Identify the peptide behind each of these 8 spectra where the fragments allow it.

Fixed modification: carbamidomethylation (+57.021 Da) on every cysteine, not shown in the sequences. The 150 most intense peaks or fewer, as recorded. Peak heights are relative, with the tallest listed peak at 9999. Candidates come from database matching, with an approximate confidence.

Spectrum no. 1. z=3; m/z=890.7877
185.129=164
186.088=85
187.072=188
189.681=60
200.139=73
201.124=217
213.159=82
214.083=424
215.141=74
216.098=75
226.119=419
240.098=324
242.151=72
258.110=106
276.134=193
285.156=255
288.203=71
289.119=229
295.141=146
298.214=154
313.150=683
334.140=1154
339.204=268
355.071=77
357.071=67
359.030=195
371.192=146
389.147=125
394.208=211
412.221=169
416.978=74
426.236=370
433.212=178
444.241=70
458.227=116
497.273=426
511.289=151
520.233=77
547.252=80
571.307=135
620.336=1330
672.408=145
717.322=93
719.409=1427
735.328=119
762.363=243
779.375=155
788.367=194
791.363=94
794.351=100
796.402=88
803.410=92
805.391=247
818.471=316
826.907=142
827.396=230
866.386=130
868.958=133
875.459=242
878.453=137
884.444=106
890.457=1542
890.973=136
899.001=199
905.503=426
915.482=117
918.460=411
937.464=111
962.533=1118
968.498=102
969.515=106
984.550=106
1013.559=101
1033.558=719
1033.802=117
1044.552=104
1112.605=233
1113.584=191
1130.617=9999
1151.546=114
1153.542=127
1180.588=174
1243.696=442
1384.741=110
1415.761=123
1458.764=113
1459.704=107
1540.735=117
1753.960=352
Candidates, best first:
1. DAFVSNTYASLEQLPAGSVVGTSSLR as its M+1 isotope, probability 90%
Assignments: [(1130.617, "y12"), (890.457, "parent^3"), (719.409, "y7"), (620.336, "y6"), (334.140, "b3"), (962.533, "y10"), (1033.558, "y11"), (313.150, "int. PAGS"), (1243.696, "y13"), (905.503, "y9"), (226.119, "int. PAG"), (1753.960, "y18-H2O"), (240.098, "int. EQ-H2O"), (818.471, "y8"), (339.204, "int. QLP"), (1112.605, "y12-H2O"), (201.124, "int. SL"), (1113.584, "y12-NH3"), (187.072, "b2"), (433.212, "b4"), (412.221, "int. PAGSV"), (511.289, "int. PAGSVV"), (371.192, "int. LEQ"), (735.328, "b7"), (458.227, "int. SLEQ"), (1151.546, "b11-H2O"), (258.110, "int. EQ"), (884.444, "parent-H2O^3"), (717.322, "b7-H2O"), (520.233, "b5"), (216.098, "int. NT"), (242.151, "int. QL"), (288.203, "y2")]

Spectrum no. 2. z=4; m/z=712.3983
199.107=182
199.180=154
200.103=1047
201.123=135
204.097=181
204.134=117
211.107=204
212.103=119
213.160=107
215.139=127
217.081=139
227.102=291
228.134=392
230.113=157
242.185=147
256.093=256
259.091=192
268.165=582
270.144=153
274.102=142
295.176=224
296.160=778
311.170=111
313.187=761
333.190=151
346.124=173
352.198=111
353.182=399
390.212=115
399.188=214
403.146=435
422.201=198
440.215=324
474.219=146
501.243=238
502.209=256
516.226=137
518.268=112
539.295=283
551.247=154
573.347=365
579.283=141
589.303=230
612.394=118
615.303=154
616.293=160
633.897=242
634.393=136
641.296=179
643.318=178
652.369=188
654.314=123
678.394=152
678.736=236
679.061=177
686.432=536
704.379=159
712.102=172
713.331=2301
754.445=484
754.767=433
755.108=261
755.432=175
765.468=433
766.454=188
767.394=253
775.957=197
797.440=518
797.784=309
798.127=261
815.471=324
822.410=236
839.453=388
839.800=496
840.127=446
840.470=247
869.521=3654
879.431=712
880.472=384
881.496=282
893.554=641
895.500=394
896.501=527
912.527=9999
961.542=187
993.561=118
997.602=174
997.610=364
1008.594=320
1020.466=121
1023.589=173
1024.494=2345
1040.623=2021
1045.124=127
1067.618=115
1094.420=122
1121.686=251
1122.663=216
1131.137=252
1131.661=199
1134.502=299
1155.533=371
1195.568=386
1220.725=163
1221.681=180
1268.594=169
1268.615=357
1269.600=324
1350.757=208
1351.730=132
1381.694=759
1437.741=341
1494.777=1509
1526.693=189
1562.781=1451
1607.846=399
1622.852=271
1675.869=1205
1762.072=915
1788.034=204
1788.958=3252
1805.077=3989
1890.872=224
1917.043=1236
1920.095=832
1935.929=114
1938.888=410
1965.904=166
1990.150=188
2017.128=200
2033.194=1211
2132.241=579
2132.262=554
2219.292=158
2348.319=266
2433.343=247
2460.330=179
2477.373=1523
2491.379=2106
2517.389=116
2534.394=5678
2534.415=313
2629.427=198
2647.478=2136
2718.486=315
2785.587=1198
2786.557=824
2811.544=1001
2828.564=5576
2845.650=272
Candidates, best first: unknown

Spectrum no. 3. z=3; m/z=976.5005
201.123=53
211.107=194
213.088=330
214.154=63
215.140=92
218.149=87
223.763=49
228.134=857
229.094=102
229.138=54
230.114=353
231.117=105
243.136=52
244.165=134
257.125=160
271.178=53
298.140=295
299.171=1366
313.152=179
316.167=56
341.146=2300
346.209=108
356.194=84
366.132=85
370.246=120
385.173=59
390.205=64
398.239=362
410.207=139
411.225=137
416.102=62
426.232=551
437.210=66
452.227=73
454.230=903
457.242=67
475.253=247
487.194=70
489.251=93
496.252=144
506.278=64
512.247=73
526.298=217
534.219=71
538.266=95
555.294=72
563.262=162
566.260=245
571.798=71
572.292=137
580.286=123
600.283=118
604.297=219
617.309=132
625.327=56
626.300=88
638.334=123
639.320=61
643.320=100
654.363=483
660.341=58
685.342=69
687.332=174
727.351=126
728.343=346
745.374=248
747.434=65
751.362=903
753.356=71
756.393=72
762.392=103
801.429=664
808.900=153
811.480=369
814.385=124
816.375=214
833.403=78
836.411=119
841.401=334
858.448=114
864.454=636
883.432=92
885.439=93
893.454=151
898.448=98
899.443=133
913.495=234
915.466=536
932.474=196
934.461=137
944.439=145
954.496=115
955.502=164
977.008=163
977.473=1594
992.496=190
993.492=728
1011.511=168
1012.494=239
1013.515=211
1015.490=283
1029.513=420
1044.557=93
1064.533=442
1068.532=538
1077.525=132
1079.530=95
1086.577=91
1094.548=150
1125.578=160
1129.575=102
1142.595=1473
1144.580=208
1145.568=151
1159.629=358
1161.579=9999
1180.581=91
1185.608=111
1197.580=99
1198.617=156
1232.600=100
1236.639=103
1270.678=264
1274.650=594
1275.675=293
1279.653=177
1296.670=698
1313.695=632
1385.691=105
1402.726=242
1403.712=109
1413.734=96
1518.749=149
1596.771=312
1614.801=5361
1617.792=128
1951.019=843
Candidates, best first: unknown

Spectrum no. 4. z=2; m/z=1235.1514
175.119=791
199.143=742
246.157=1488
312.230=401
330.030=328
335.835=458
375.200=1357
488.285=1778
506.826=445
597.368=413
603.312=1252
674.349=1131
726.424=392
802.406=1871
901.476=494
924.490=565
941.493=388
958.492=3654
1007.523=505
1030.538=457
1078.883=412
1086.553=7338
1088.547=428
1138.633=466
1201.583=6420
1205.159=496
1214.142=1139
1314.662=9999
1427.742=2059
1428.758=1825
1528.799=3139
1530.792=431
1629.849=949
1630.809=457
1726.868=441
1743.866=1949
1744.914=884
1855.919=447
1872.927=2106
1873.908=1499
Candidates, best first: no confident match

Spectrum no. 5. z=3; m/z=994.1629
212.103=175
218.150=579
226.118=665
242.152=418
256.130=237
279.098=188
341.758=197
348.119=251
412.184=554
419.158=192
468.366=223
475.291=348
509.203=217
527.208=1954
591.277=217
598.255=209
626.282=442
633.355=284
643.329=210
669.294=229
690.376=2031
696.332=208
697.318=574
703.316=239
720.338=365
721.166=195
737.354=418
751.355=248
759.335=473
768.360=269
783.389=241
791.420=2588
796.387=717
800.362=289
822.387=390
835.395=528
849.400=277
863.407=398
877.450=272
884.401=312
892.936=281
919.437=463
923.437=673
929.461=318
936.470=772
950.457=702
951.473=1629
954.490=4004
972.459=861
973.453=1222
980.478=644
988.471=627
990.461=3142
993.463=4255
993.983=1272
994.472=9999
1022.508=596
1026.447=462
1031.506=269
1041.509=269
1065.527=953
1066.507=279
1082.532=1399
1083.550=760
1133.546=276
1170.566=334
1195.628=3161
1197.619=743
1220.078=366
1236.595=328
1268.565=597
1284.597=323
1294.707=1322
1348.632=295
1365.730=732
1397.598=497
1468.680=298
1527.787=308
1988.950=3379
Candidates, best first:
1. GAGK[Carbamyl]SFQEAAPQADDVAVLQYTGGTTGVAK, probability 35%
Assignments: [(954.490, "y10"), (1195.628, "y12"), (990.461, "b10"), (791.420, "y9"), (690.376, "y8"), (527.208, "int. PQADD"), (951.473, "y28^3"), (1082.532, "y11"), (1294.707, "y13"), (973.453, "b10-NH3"), (1065.527, "y11-NH3"), (972.459, "b10-H2O"), (936.470, "y10-H2O"), (1365.730, "y14"), (226.118, "int. PQ"), (988.471, "parent-NH3^3"), (1022.508, "y21-H2O^2"), (218.150, "y2"), (412.184, "int. PQAD"), (919.437, "b9"), (242.152, "int. LQ"), (475.291, "y5"), (884.401, "b18-H2O^2"), (633.355, "y7"), (1031.506, "y21^2"), (591.277, "b6")]

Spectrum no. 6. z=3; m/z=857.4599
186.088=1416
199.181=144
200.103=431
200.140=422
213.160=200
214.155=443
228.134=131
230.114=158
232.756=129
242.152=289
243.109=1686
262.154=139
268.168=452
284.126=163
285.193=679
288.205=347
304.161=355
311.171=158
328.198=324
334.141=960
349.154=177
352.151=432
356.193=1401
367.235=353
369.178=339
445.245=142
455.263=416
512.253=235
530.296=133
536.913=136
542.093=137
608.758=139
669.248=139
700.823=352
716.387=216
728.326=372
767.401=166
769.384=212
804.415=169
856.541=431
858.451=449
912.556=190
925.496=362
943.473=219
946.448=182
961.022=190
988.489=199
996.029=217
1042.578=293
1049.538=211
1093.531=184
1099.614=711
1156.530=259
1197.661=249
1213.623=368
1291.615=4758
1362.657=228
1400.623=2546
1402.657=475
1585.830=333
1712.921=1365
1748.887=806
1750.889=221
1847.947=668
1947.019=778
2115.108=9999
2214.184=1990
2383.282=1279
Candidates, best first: no confident match

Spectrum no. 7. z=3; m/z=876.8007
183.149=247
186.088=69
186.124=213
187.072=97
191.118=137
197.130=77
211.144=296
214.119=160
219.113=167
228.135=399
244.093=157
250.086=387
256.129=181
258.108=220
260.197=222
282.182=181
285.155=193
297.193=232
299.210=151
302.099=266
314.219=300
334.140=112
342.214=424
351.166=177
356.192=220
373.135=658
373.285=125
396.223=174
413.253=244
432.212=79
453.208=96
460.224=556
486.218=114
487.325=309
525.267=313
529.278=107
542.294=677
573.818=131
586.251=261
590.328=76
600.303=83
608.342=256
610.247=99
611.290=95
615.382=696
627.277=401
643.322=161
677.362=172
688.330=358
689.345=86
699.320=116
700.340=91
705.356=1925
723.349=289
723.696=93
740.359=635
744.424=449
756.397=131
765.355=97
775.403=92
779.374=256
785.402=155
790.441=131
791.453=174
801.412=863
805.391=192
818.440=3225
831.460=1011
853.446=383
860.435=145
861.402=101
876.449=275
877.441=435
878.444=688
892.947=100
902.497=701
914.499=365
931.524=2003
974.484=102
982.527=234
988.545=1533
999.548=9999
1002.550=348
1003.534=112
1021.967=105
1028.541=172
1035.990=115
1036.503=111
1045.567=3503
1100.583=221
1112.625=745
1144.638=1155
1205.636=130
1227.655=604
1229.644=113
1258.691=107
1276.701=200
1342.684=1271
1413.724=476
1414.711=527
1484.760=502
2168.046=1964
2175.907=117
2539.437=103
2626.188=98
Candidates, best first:
1. K[Succinyl]LAEYLIGGVAADDLPASEGANILK, probability 85%
Error: +4.1 ppm
Assignments: [(999.548, "y10"), (1045.567, "b9"), (818.440, "b6"), (931.524, "b7"), (705.356, "b5"), (988.545, "b8"), (1342.684, "y13"), (1144.638, "b10"), (831.460, "y8"), (801.412, "b6-NH3"), (1112.625, "y11"), (902.497, "y9"), (615.382, "y6"), (542.294, "b4"), (373.135, "int. AADD"), (1227.655, "y12"), (1484.760, "y15"), (1413.724, "y14"), (744.424, "y7"), (228.135, "int. NI"), (914.499, "b7-NH3"), (688.330, "b5-NH3"), (525.267, "b4-NH3"), (487.325, "y4"), (211.144, "int. LP"), (302.099, "int. ADD"), (608.342, "b11^2"), (183.149, "int. LP-CO"), (982.527, "y10-NH3"), (260.197, "y2"), (356.192, "int. GANI"), (258.108, "int. AAD"), (285.155, "int. GGVA"), (256.129, "int. PAS"), (282.182, "int. LPA"), (1028.541, "b9-NH3"), (214.119, "int. GGV"), (790.441, "a6"), (373.285, "y3"), (187.072, "int. AD"), (186.088, "int. AN")]

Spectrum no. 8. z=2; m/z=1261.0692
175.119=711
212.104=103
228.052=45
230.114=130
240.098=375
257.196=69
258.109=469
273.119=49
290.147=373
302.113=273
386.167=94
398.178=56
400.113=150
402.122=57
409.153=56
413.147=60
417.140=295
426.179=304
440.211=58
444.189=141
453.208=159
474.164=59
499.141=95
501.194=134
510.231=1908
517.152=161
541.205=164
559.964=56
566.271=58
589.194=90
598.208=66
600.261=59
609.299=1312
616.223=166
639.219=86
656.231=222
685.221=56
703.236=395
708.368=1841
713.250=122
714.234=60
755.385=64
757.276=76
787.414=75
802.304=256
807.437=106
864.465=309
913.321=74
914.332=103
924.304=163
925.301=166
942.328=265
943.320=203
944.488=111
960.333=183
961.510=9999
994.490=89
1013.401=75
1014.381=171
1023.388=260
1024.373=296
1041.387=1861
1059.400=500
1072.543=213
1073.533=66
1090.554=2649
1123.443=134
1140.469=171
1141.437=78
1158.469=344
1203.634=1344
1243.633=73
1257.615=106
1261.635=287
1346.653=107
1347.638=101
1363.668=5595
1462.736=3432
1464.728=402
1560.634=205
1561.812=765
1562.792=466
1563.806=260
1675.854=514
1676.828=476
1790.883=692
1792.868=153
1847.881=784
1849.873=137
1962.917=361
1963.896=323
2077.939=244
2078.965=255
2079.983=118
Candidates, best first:
1. EQWDDGNN[Deamidated]VVCLEPGVVVGYDR, probability 65%
2. EQWDDGN[Deamidated]NVVCLEPGVVVGYDR, probability 35%
The site of the modification is ambiguous.
Assignments (top candidate): [(961.510, "y9"), (1363.668, "y12"), (1462.736, "y13"), (1090.554, "y10"), (510.231, "y4"), (1041.387, "b9-H2O"), (708.368, "y6"), (1203.634, "y11"), (609.299, "y5"), (1847.881, "y17"), (1561.812, "y14"), (175.119, "y1"), (1790.883, "y16"), (1059.400, "b9"), (1676.828, "y15"), (258.109, "b2"), (240.098, "b2-H2O"), (290.147, "y2"), (1962.917, "y18"), (1158.469, "b10"), (864.465, "y8"), (426.179, "b3-H2O"), (417.140, "int. WDD"), (302.113, "int. WD"), (942.328, "b8-H2O"), (2077.939, "y19"), (656.231, "b5-H2O"), (1072.543, "y10-H2O"), (1560.634, "b13"), (960.333, "b8"), (1140.469, "b10-H2O"), (541.205, "b4-H2O"), (453.208, "y3"), (444.189, "b3"), (230.114, "a2"), (713.250, "b6-H2O"), (944.488, "y9-NH3"), (1346.653, "y12-NH3"), (807.437, "y7"), (386.167, "int. GNN[Deamidated]V"), (1141.437, "b10-NH3"), (1073.533, "y10-NH3"), (714.234, "b6-NH3"), (474.164, "int. WDDG"), (402.122, "int. DDGN"), (273.119, "y2-NH3")]

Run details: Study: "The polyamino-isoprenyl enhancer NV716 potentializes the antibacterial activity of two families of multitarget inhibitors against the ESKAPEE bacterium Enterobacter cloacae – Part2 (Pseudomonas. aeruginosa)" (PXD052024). In terms of species, the sample is from Pseudomonas aeruginosa BWHPSA046. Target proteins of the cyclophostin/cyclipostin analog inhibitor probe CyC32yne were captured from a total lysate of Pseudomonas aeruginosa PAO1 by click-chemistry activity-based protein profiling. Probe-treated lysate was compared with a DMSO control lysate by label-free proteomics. The digestion used trypsin. The mass spectrometer used for acquisition was Q Exactive Plus. Fragments with a clear isotope pattern were recalculated as singly charged ions.